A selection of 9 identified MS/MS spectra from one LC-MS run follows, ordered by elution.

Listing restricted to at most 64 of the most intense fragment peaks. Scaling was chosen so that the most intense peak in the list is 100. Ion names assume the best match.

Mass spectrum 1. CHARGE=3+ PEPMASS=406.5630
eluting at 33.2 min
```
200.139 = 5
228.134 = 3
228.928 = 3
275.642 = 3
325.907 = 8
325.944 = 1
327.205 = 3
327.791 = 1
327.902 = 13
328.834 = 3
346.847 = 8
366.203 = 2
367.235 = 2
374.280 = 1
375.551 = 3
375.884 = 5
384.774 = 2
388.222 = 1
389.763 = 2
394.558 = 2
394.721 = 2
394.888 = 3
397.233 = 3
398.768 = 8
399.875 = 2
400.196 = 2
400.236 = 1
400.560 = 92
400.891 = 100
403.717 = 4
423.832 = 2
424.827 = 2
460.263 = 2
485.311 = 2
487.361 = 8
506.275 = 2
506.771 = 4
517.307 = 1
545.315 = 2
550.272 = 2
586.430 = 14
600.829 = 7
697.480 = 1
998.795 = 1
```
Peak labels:
200.139 internal AK
275.642 y5++
366.203 y7-H2O++
394.721 b8-NH3++
400.560 precursor-H2O+++
400.891 precursor-NH3+++
403.717 y8++
460.263 y9++
506.275 b10-H2O++
506.771 b10-NH3++
545.315 y11++
550.272 y5
Best match: QGIIGAKHSHLG
Reliability: good, 90%
Mods: none | Bond coverage: 4 of 11 | Protein: Stomatin (STOM, P27105) | Measured neutral mass: 1216.667 Da

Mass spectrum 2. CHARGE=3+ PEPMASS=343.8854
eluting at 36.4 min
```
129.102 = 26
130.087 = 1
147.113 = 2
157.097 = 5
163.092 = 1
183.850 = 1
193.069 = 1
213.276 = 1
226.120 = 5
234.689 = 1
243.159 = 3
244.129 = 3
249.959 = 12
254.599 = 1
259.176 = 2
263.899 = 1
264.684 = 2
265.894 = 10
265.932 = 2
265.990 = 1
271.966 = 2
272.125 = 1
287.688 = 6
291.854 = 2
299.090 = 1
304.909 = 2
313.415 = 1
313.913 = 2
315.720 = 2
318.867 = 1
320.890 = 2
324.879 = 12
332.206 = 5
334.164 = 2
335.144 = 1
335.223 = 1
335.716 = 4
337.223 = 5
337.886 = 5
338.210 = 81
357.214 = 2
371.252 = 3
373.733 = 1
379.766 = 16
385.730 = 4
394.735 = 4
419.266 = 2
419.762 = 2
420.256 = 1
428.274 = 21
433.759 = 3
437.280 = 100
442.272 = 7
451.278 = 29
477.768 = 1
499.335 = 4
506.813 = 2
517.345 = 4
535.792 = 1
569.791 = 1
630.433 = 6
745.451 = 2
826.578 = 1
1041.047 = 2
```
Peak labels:
129.102 a2
130.087 y1-NH3
147.113 y1
157.097 b2
244.129 a3
259.176 y4++
272.125 b3
291.854 y7+++
315.720 y5++
324.879 y8+++
337.886 precursor-H2O+++
338.210 precursor-NH3+++
357.214 internal DKL
371.252 y6-NH3++
379.766 y6++
385.730 b7++
428.274 y7-H2O++
433.759 b8-NH3++
437.280 y7++
442.272 b8++
499.335 y4-H2O
517.345 y4
630.433 y5
Best match: GVDKLTRLK
Reliability: firm, 99%
Mods: none | Bond coverage: 7 of 8 | Protein: Protein phosphatase 1 regulatory subunit 7 (PPP1R7, Q15435) | Measured neutral mass: 1028.634 Da

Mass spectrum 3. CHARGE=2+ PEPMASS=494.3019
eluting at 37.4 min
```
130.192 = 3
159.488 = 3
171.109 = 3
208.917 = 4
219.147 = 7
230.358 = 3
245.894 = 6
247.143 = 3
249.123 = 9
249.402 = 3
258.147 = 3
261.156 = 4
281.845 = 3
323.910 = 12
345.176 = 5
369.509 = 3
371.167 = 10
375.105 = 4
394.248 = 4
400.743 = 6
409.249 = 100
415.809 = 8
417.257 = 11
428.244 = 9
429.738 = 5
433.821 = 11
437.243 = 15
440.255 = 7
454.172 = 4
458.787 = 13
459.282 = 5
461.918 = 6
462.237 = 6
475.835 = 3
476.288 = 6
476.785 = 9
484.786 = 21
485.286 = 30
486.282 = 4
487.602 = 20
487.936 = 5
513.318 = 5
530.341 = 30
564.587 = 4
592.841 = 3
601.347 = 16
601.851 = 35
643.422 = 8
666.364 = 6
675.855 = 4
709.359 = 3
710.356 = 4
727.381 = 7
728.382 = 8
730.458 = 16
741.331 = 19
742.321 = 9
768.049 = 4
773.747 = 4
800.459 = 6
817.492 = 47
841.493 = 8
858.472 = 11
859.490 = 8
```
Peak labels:
258.147 b3
261.156 y2
345.176 b4
409.249 y7++
417.257 y3
440.255 b5-H2O
458.787 y8++
513.318 y4-NH3
530.341 y4
643.422 y5
730.458 y6
800.459 y7-NH3
817.492 y7
841.493 b8
Best match: AVSSLIRNK
Reliability: firm, 99%
Mods: none | Bond coverage: 8 of 8 | Protein: 5'-AMP-activated protein kinase subunit gamma-1 (PRKAG1, P54619) | Measured neutral mass: 986.589 Da

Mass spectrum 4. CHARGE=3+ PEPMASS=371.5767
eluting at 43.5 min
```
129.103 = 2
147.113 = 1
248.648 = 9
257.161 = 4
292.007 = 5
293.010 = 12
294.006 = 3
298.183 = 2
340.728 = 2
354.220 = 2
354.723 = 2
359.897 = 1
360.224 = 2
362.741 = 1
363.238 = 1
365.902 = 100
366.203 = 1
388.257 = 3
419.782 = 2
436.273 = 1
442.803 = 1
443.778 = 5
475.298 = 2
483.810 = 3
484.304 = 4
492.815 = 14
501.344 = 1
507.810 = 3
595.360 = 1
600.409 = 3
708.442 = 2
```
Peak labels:
129.103 y1-H2O
147.113 y1
248.648 b4-NH3++
257.161 b4++
298.183 b5-NH3++
354.723 b6-NH3++
363.238 b6++
365.902 precursor-NH3+++
388.257 y3
419.782 b7++
436.273 y7++
475.298 b8-NH3++
483.810 b8++
492.815 y8++
501.344 y4
595.360 b5-NH3
600.409 y5
708.442 b6-NH3
Best match: KIRDVLIQK
Reliability: good, 95%
Mods: none | Bond coverage: 7 of 8 | Protein: Protein IMPACT (IMPACT, Q9P2X3) | Measured neutral mass: 1111.708 Da

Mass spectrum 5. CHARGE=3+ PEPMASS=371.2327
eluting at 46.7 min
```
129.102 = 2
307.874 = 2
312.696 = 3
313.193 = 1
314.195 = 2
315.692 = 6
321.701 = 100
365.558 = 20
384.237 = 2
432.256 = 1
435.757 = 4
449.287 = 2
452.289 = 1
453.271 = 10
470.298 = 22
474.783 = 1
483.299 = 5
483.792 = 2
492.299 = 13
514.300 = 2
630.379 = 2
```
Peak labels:
129.102 y1-H2O
312.696 y5-H2O++
321.701 y5++
365.558 precursor-NH3+++
432.256 y3
435.757 y7++
452.289 b4-H2O
453.271 b4-NH3
470.298 b4
474.783 b8-NH3++
492.299 y8++
Best match: KLLDPIREK
Reliability: firm, 99%
Mods: none | Bond coverage: 4 of 8 | Protein: Tyrosine--tRNA ligase, cytoplasmic (YARS1, P54577) | Measured neutral mass: 1110.676 Da

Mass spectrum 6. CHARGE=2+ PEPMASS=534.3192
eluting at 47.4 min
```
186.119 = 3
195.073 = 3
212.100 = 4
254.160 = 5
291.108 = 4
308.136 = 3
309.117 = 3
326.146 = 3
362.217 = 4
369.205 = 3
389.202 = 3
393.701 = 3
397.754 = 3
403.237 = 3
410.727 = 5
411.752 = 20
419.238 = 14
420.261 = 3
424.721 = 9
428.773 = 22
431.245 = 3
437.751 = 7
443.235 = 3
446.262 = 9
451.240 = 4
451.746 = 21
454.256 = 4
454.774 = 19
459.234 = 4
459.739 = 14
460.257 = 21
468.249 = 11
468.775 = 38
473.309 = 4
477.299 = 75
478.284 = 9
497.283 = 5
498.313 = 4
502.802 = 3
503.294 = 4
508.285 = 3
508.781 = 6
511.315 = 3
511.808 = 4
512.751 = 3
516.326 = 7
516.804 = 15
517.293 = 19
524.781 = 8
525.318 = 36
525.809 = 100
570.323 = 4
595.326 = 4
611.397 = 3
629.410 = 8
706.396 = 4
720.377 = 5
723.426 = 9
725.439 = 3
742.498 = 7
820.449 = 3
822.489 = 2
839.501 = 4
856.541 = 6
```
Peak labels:
195.073 b2-NH3
212.100 b2
308.136 b3-H2O
309.117 b3-NH3
326.146 b3
362.217 b6++
410.727 b7-NH3++
419.238 b7++
420.261 y7-NH3++
428.773 y7++
460.257 b8-NH3++
468.775 b8++
473.309 y4
477.299 y8++
498.313 internal RKNV
525.318 precursor-H2O++
525.809 precursor-NH3++
595.326 b5
629.410 y5
706.396 b6-NH3
723.426 b6
742.498 y6
820.449 b7-NH3
839.501 y7-NH3
856.541 y7
Best match: NPNLRKNVL
Reliability: firm, 99%
Mods: none | Bond coverage: 8 of 8 | Protein: Transcription elongation factor A protein 1 (TCEA1, P23193) | Measured neutral mass: 1066.624 Da

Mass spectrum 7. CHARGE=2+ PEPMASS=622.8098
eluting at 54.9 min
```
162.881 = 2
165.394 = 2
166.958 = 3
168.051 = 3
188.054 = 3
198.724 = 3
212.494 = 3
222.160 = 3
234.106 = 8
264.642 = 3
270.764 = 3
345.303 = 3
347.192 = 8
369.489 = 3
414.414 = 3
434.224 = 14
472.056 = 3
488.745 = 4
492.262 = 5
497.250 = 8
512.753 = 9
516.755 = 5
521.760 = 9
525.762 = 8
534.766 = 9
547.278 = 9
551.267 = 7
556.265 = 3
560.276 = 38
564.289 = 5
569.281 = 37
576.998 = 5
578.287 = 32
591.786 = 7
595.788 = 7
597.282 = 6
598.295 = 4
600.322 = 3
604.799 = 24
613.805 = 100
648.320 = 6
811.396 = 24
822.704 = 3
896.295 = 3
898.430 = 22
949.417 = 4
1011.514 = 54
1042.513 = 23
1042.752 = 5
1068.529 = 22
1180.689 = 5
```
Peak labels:
234.106 y3
347.192 y4
434.224 y5
497.250 b9-H2O++
512.753 y10-H2O++
521.760 y10++
525.762 b10-H2O++
534.766 b10++
547.278 b5
569.281 b11-H2O++
578.287 b11++
597.282 y6
613.805 precursor-H2O++
648.320 b6
811.396 b7
898.430 b8
1011.514 b9
1042.513 y10
1068.529 b10
Best match: TTSTRTYSLGSA
Reliability: firm, 99%
Mods: none | Bond coverage: 8 of 11 | Protein: Vimentin (VIM, P08670) | Measured neutral mass: 1243.605 Da

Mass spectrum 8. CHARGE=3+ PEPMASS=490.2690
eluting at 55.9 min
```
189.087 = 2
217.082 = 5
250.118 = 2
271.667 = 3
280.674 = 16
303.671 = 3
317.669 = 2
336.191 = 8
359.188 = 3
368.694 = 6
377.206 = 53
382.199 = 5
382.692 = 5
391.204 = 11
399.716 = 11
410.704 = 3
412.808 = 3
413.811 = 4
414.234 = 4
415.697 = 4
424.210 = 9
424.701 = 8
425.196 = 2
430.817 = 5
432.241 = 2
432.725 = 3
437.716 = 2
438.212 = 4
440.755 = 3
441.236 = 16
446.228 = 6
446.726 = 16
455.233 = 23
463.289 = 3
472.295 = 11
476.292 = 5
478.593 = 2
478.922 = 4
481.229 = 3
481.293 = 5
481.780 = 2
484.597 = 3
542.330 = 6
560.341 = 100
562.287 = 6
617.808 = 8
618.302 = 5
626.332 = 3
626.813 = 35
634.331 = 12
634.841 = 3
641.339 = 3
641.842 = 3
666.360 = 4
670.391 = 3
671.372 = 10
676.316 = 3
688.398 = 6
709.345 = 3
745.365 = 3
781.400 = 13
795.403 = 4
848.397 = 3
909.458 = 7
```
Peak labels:
189.087 internal ST
271.667 y5-H2O++
280.674 y5++
317.669 b5++
336.191 y6-NH3++
382.199 b6-H2O++
382.692 b6-NH3++
391.204 b6++
414.234 internal PSTK
446.228 b7-H2O++
455.233 b7++
463.289 y4
484.597 precursor-NH3+++
542.330 y5-H2O
560.341 y5
626.332 y10-NH3++
634.331 b5
634.841 y10++
670.391 y6-H2O
671.372 y6-NH3
688.398 y6
781.400 b6
909.458 b7
Best match: SIRNYFQPSTKK
Reliability: good, 90%
Mods: none | Bond coverage: 5 of 11 | Protein: Nibrin (NBN, O60934) | Measured neutral mass: 1467.785 Da

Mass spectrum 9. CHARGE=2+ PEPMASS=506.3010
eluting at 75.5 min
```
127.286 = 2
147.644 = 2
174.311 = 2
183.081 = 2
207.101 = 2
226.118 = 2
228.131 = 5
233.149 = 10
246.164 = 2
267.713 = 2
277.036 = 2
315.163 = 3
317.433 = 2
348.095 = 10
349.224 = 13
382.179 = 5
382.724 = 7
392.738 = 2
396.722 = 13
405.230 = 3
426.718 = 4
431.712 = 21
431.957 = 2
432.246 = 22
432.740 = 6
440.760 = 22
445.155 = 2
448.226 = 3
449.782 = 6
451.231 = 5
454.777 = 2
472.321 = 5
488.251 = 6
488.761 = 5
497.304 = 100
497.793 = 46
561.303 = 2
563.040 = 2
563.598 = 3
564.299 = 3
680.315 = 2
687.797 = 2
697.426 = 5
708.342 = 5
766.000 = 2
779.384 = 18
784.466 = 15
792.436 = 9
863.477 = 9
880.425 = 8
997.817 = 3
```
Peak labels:
226.118 internal PQ
228.131 b2
315.163 b3
349.224 y6++
392.738 y7++
396.722 b7-NH3++
405.230 b7++
432.246 b8-NH3++
440.760 b8++
472.321 y4
497.304 precursor-H2O++
497.793 precursor-NH3++
697.426 y6
784.466 y7
792.436 b7-NH3
863.477 b8-NH3
Best match: QVSPQRIAL
Reliability: good, 90%
Mods: none | Bond coverage: 5 of 8 | Protein: Integrin beta-3 (ITGB3, P05106) | Measured neutral mass: 1010.587 Da
Probably co-isolated: VPHNPYATL/2 at m/z 506.27, with y2 233.149, b4 448.226, y5 564.299, b6 708.342, b7 779.384, b8 880.425

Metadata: Source species: Homo sapiens. Sample details: material: peripheral blood mononuclear cells; clinical group: acute myeloid leukemia; extract: HLA-bound peptides (immunoprecipitation). Digestion enzyme: none used. The fragmentation method was CID.